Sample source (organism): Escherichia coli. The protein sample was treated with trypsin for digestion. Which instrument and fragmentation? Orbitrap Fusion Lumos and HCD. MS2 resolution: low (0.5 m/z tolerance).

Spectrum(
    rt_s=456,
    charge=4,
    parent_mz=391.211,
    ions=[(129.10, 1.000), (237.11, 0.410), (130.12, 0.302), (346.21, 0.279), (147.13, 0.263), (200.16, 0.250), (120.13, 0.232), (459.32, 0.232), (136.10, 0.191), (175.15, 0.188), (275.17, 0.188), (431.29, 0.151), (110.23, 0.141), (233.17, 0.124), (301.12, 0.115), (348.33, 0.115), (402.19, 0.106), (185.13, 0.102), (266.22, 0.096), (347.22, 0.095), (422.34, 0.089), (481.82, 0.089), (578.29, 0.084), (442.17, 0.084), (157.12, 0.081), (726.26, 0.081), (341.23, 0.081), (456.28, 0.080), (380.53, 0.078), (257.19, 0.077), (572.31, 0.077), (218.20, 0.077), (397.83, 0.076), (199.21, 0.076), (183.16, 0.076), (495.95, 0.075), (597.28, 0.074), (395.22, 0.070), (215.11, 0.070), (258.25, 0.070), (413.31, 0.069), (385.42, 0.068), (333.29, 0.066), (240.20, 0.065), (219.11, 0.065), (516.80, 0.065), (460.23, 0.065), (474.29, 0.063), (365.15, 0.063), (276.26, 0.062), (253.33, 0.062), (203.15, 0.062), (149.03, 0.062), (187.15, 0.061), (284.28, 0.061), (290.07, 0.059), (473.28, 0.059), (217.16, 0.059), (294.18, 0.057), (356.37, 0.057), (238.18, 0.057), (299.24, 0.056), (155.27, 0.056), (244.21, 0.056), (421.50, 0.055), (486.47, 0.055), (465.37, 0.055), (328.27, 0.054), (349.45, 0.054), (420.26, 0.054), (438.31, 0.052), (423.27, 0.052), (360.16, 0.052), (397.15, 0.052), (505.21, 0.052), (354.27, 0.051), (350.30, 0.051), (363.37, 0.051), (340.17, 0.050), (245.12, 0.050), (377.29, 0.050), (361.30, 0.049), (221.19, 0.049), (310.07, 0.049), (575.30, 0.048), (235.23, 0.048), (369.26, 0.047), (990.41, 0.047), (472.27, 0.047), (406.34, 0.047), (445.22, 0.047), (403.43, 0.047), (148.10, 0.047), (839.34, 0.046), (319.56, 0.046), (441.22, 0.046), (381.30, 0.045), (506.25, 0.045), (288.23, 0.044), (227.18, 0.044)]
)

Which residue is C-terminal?
Lysine (K)

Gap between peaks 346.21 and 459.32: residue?
Gap: 113.11 | Match: leucine or isoleucine (L/I) | Residue mass: 113.08

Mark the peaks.
- 129.10: y1-H2O
- 237.11: a2
- 346.21: y3
- 147.13: y1
- 459.32: y4
- 136.10: imm Y
- 275.17: y2
- 431.29: b7++
- 402.19: b3
- 422.34: b7-H2O++
- 516.80: y9++
- 460.23: y4 isotope
- 328.27: y3-H2O
- 990.41: b8

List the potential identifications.
TYHKESDELIAKK, confident, 99%

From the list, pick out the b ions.
b3, b7 and b8.

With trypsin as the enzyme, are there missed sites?
2 altogether: after K4 and K12.

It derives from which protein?
Triosephosphate isomerase (tpiA, P0A860), residues 100 to 112.